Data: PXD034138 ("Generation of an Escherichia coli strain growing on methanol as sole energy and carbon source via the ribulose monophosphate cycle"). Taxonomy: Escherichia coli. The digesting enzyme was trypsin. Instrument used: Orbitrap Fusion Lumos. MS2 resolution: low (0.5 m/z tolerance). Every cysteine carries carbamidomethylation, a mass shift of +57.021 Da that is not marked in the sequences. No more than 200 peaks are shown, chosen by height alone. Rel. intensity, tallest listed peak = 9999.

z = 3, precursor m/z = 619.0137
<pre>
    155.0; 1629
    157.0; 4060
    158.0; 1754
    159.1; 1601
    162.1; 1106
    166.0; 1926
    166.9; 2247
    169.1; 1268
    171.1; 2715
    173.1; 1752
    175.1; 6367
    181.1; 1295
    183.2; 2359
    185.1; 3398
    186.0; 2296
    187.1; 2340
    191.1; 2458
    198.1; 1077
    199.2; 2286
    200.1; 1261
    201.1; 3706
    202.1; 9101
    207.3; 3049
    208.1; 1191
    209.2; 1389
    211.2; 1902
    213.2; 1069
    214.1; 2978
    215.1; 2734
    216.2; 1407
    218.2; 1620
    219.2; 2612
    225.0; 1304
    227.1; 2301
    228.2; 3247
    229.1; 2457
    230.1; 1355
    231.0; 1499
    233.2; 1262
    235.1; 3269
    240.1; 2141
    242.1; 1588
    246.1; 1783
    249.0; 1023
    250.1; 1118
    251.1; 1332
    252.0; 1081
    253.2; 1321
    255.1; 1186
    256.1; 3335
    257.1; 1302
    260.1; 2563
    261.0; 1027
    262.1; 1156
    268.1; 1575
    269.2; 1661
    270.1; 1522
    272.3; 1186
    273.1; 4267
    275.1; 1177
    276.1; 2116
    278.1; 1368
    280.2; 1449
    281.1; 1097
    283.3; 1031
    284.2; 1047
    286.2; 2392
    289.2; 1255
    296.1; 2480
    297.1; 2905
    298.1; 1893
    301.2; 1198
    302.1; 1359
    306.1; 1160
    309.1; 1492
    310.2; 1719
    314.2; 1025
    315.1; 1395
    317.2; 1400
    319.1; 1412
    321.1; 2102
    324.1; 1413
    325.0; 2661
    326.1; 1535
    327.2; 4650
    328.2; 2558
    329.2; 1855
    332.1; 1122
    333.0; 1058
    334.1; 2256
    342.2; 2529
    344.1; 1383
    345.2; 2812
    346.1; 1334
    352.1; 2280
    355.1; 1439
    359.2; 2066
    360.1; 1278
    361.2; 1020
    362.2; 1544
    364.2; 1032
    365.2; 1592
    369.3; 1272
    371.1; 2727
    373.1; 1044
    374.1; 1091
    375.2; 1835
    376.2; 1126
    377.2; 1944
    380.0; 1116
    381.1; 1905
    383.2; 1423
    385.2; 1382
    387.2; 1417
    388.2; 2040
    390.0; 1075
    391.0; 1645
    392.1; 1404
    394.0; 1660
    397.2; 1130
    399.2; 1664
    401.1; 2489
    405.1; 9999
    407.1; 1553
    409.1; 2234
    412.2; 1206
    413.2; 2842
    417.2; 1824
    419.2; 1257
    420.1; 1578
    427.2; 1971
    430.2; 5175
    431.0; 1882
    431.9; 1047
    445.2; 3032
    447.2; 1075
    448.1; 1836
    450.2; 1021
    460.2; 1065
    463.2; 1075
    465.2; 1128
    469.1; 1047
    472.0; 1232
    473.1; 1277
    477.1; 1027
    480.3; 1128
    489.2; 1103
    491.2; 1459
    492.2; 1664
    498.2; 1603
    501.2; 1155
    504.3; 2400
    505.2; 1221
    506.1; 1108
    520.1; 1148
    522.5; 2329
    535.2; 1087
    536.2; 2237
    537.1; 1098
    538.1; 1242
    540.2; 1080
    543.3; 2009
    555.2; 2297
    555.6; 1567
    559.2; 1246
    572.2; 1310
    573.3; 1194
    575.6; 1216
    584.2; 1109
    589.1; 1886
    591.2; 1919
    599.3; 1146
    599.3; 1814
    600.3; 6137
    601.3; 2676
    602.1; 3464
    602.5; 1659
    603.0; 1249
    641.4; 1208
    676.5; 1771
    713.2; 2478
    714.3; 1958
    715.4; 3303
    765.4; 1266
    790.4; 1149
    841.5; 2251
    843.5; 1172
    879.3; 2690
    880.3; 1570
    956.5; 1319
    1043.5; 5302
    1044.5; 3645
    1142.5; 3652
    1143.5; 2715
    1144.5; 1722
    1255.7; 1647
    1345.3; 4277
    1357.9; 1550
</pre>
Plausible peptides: {"SNAVDLIVSDKIGLPGTR": "high, 99%"}
Modifications: none; Monoisotopic mass: 1854.0211 Da; Precursor mass error: -1.0 ppm; Explained intensity: 15%; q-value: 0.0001; From protein: L-aspartate oxidase (nadB, P10902); Position in protein: 160-177; Protein's organism: Escherichia coli; Observed mass: 1854.019 Da
Explained peaks:
175.1	y1
276.1	y2
430.2	y4
543.3	y5
841.5	y8
956.5	y9
1043.5	y10
202.1	b2
273.1	b3
790.4	b16(2+)
157.0	y1-18
600.3	y6 or b6
1142.5	b11 or y11
1255.7	y12 or b12
1044.5	y10 M+1